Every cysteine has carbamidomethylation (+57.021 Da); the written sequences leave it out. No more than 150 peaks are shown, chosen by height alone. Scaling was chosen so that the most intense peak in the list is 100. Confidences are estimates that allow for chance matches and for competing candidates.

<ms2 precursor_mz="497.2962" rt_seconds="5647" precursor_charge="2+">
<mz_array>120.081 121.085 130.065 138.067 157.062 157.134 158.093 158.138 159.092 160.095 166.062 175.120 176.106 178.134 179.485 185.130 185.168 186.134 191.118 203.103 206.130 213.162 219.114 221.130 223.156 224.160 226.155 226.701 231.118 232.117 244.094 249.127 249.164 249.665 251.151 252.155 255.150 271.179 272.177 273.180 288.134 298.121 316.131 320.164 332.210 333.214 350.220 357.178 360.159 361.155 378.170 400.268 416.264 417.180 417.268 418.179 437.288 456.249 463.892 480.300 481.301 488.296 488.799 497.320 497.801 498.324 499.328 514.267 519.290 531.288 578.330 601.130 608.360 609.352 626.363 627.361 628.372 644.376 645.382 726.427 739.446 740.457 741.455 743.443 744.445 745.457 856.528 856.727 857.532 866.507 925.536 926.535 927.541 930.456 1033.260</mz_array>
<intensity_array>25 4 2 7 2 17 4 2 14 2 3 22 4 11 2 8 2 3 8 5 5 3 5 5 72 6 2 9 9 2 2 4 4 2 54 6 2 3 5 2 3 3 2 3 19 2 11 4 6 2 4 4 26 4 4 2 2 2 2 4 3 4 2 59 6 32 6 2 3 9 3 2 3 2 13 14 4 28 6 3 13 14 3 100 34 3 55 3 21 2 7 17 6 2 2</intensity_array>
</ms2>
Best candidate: HLVLDQLR
Reliability: confident
Alternative assignments: none
Modified residues: none
Calculated mass: 992.5767 Da
Cleavages seen: 6 of 7
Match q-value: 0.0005
Observed mass: 992.578 Da
Stretches of unproven order: Q6-L7
Ions assigned: y1-NH3 (158.093); y1 (175.120); int(LV) (213.162); a2 (223.156); a2 M+1 (224.160); int(DQ) (244.094); b2 (251.151); b2 M+1 (252.155); y2-NH3 (271.179); b3-H2O (332.210); b3-H2O M+1 (333.214); b3 (350.220); int(LDQ) (357.178); y3 (416.264); y3 M+1 (417.268); int(VLDQ) (456.249); precursor-H2O^2+ (488.296); precursor-H2O^2+ M+1 (488.799); y4-NH3 (514.267); y4 (531.288); b5 (578.330); y5-H2O (626.363); y5 (644.376); y5 M+1 (645.382); y6 (743.443); y6 M+1 (744.445); y7 (856.528); y7 M+1 (857.532)

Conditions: Derived from Homo sapiens. Sample conditions: strain: HEK293T; material: nuclear extract; extract: pull-down with biotinylated G4-containing core promoter DNA; treatment: vehicle (DMSO). Proteins were proteolysed with trypsin. Run on Orbitrap Exploris 480, fragmented with HCD.